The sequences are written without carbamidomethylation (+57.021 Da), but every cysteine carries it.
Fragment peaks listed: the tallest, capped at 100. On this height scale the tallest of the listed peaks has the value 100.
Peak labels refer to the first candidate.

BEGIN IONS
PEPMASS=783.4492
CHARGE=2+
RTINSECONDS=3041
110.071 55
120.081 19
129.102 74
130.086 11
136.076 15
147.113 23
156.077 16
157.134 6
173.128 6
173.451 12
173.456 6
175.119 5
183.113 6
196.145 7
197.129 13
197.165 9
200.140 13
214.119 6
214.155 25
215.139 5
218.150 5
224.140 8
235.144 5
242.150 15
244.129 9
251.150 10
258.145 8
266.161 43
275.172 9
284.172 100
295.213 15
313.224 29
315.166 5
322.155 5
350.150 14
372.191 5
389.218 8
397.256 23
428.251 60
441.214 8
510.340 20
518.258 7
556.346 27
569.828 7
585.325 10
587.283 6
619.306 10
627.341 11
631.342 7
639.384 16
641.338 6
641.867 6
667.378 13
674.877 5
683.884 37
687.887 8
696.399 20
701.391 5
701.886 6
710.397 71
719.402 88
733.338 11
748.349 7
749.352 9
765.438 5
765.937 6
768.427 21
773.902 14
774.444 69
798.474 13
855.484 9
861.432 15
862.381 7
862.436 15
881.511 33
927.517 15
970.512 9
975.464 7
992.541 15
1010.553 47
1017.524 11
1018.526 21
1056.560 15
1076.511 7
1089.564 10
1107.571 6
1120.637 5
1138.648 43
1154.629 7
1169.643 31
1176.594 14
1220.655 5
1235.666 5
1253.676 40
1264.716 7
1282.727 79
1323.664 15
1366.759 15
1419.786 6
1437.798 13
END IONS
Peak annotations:
| m/z | ion |
|---|---|
| 147.113 | y1 +K |
| 284.172 | y2 +H |
| 397.256 | y3 +L |
| 510.340 | y4 +L |
| 639.384 | y5 +E |
| 768.427 | y6 +E |
| 881.511 | y7 +L |
| 1010.553 | y8 +E |
| 1138.648 | y9 +K |
| 569.828 | y9 2+ |
| 1253.676 | y10 +D |
| 627.341 | y10 2+ |
| 1366.759 | y11 +I |
| 683.884 | y11 2+ |
| 1437.798 | y12 +A |
| 719.402 | y12 2+ |
| 200.140 | b2 +KA |
| 313.224 | b3 +I |
| 428.251 | b4 +D |
| 556.346 | b5 +K |
| 798.474 | b7 +EL |
| 927.517 | b8 +E |
| 1056.560 | b9 +E |
| 1169.643 | b10 +L |
| 585.325 | b10 2+ |
| 1282.727 | b11 +L |
| 641.867 | b11 2+ |
| 1419.786 | b12 +H |
| 710.397 | b12 2+ |
| 129.102 | y1-H2O |
| 130.086 | y1-NH3 |
| 266.161 | y2-H2O |
| 992.541 | y8-H2O |
| 1120.637 | y9-H2O |
| 1235.666 | y10-H2O |
| 674.877 | y11-H2O 2+ |
| 183.113 | b2-NH3 |
| 295.213 | b3-H2O |
| 667.378 | b6-H2O |
| 1264.716 | b11-H2O |
| 701.391 | b12-H2O 2+ |
| 701.886 | b12-NH3 2+ |
| 774.444 | p-H2O 2+ |
| 244.129 | internal DK |
| 251.150 | internal LH |
| 258.145 | internal KE |
| 110.071 | Imm-H |
Peptide matches:
* KAIDKELEELLHK - secure
Formula: C70H120N18O22
Calculated mass: 1564.8825 Da
Precursor mass error: +0.9 ppm
Share of listed intensity explained: 71%
Cleavages seen: 12 of 12
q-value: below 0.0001
Order taken from the database: none
Likely also present: QLFSAGVIETGADQK, charge 2, m/z 782.41; its peaks: b2 242.150, y2 275.172, b3 389.218, y5 518.258, y6 619.306, y7 748.349, y8 861.432, y10 1017.524

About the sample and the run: Organisms in this study: Sulfurospirillum multivorans and Sulfurospirillum cavolei NBRC 109482. Sample conditions: material: cells; extract: crude extract, short SDS gel cleanup. Enzymatic digestion was performed using trypsin. Tandem mass spectra were obtained on Orbitrap Fusion by means of HCD fragmentation.